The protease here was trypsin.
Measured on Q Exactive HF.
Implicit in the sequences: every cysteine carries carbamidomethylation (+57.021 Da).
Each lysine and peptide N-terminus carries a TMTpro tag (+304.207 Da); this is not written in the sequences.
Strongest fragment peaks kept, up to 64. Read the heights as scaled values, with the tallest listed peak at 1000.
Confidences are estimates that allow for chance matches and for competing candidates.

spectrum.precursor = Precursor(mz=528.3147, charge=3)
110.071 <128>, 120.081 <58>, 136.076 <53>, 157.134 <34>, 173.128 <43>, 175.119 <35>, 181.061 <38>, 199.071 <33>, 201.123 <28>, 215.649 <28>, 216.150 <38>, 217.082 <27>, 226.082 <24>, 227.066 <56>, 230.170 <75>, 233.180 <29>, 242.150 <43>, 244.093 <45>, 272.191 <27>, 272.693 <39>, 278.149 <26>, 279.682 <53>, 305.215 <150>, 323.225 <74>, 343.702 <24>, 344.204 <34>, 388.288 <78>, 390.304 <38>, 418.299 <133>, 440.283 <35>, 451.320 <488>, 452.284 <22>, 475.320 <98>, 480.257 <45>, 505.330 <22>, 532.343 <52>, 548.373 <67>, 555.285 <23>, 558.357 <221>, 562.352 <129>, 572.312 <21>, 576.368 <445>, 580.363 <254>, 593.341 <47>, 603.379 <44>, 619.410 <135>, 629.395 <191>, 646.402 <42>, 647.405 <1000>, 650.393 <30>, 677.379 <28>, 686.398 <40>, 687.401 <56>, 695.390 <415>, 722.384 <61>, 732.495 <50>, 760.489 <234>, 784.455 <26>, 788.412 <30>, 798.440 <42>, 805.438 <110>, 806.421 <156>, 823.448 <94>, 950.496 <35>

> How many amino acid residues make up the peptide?
Length: 9 residues.

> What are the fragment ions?
451.320 -> y1 +K | 580.363 -> y2 +E | 695.390 -> y3 +D | 823.448 -> y4 +Q | 418.299 -> b1 +L | 475.320 -> b2 +G | 576.368 -> b3 +T | 647.405 -> b4 +A | 760.489 -> b5 +L | 562.352 -> y2-H2O | 677.379 -> y3-H2O | 805.438 -> y4-H2O | 806.421 -> y4-NH3 | 558.357 -> b3-H2O | 629.395 -> b4-H2O | 390.304 -> a1 | 548.373 -> a3 | 619.410 -> a4 | 732.495 -> a5 | 242.150 -> internal-LQ | 244.093 -> internal-QD | 305.215 -> whole tag

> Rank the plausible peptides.
LGTALQDEK (0.99)